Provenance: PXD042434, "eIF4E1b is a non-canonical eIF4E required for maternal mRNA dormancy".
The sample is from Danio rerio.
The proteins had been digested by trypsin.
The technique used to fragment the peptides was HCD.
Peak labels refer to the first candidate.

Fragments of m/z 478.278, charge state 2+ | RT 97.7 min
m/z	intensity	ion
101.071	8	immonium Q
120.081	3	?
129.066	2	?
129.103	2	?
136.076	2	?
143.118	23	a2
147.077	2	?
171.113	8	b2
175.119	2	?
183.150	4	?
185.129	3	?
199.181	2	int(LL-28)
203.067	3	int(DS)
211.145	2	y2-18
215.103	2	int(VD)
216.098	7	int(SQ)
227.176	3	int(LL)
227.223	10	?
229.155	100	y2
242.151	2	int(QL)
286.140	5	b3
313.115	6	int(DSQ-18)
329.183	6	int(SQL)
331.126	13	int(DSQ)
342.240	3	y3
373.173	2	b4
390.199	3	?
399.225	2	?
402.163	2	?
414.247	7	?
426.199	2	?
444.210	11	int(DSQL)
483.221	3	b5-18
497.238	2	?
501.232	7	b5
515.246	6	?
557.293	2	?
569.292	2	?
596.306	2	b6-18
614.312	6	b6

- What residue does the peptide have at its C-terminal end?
  It is leucine or isoleucine (L/I).

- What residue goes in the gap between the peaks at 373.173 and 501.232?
  A difference of 128.059 is observed; it matches glutamine (Q), residue mass 128.059.

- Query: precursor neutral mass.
  In daltons, 954.541, from (m/z − 1.00728) × 2.

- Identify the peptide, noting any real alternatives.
  #1 AVDSQLLPL, 99%

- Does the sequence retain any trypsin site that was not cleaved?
  Count: 0.

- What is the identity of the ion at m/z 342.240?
  The peak at m/z 342.240 comes from y3, that is, the last 3 residues (LPL), charge 1+.